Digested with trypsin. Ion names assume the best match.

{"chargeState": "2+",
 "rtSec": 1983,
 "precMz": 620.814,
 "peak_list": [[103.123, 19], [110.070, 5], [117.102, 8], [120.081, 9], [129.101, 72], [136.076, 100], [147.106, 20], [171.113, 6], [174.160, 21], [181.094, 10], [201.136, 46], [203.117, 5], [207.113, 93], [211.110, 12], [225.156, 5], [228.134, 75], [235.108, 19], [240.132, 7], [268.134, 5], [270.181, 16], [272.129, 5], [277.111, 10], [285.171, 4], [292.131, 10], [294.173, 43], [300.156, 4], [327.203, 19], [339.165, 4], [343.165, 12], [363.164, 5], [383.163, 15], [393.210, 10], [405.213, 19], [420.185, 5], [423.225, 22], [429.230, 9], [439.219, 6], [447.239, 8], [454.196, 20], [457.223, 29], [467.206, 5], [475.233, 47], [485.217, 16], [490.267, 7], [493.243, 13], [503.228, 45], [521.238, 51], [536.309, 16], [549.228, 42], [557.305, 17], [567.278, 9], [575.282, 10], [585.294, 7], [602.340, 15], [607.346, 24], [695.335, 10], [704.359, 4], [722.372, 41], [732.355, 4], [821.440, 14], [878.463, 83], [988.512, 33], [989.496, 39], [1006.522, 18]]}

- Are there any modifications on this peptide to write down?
  Nope.

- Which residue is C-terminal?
  Lysine (K).

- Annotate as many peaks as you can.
  imm Y 136.076
a2+ 207.113
y8+ 878.463
y1-H2O+ 129.101
y6+ 722.372
y9-NH3+ 989.496
y9-H2O+ 988.512
y5+ 607.346
y3+ 423.225
y3-H2O+ 405.213
b2+ 235.108
y9+ 1006.522
y4+ 536.309
y7+ 821.440
imm F 120.081
y10++ 585.294
b4+ 420.185
b3+ 363.164
y6-H2O+ 704.359
internal-DAI 300.156

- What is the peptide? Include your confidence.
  {"AYQGVDAIEFK": "secure"}

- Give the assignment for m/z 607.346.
  That's y5+ at m/z 607.346, in other words the last 5 residues (AIEFK), charge 1+.

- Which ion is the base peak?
  m/z 136.076, ion imm Y, the immonium ion of tyrosine.